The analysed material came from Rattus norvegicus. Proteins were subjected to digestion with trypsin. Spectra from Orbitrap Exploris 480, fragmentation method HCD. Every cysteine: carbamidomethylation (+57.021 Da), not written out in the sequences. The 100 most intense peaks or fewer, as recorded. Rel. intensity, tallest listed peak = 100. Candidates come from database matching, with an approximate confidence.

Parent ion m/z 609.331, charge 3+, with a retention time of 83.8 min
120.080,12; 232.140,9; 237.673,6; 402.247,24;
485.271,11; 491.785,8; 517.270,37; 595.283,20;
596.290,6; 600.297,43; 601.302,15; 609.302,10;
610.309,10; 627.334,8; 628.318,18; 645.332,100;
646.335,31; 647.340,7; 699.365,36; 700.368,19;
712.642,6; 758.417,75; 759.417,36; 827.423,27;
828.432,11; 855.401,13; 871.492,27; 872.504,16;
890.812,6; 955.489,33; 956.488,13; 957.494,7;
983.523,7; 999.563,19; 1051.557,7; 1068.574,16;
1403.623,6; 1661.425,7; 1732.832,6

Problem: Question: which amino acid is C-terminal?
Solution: Arginine, symbol R.

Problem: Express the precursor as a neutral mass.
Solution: 1824.971 Da [(m/z − 1.00728) × 3].

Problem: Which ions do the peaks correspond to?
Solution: 232.14 (y2), 402.25 (y4), 517.27 (y5), 645.33 (y6), 758.42 (y7), 871.49 (y8), 999.56 (y9), 485.27 (b4), 600.30 (b5), 699.37 (b6), 827.42 (b7), 955.49 (b8), 1068.57 (b9), 120.08 (b2-H2O(2+)), 1051.56 (b9-NH3), 601.30 (b5+i), 646.34 (y6+i), 647.34 (y6+2i), 700.37 (b6+i), 759.42 (y7+i), 828.43 (b7+i), 956.49 (b8+i), 957.49 (b8+2i)

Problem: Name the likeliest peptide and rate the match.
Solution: {"KQEVDVQQLIQDAVGR": 0.99}

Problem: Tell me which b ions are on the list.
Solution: b4, b5, b6, b7, b8 and b9.

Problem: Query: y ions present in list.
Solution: y2, y4, y5, y6, y7, y8 and y9.